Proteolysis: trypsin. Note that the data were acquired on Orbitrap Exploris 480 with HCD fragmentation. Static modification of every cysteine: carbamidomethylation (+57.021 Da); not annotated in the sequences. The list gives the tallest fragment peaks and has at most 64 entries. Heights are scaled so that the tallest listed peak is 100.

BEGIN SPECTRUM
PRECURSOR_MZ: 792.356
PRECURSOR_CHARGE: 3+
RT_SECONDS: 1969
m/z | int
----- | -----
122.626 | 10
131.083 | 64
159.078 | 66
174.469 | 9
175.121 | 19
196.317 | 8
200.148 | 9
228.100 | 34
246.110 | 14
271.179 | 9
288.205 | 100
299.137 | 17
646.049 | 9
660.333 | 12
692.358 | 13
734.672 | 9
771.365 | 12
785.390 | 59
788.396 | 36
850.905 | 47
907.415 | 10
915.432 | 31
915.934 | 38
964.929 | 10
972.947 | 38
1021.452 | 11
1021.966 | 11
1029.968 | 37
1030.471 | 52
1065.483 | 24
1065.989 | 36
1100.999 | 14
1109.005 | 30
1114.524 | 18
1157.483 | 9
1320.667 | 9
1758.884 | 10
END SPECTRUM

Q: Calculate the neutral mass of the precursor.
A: 2374.046 Da, i.e. (m/z − 1.00728) × 3.

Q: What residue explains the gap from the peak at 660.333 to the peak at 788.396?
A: The match is glutamine (Q): gap 128.063, residue mass 128.059.

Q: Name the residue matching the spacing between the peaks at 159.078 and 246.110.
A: The two peaks differ by 87.032; this matches serine (S), residue mass 87.032.

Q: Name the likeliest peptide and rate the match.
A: SASANDEMGERLPNDQGAEDLR
How sure: 0.99

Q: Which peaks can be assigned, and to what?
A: {"288.205": "y2", "159.078": "b2", "131.083": "a2", "785.390": "y14++", "1030.471": "y18++ isotope", "850.905": "y15++", "915.934": "y16++ isotope", "972.947": "y17++", "1029.968": "y18++", "1065.989": "y19++ isotope", "788.396": "y7", "228.100": "b3-H2O", "915.432": "y16++", "1109.005": "y20++", "1065.483": "y19++", "175.121": "y1", "1114.524": "y10", "299.137": "b4-H2O", "246.110": "b3", "692.358": "y12++", "660.333": "y6", "771.365": "y7-NH3", "1021.452": "y18-NH3++", "271.179": "y2-NH3"}

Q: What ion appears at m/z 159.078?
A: m/z 159.078 corresponds to b2, i.e. the first 2 residues (SA), charge 1+.

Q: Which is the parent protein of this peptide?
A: Zinc finger protein chinmo-like isoform X2 (LOC113493138, A0A7E5VEQ0), residues 286 to 307.

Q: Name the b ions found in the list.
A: b2 and b3.

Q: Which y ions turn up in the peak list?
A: y1, y2, y6, y7, y10, y12, y14, y15, y16, y17, y18, y19 and y20.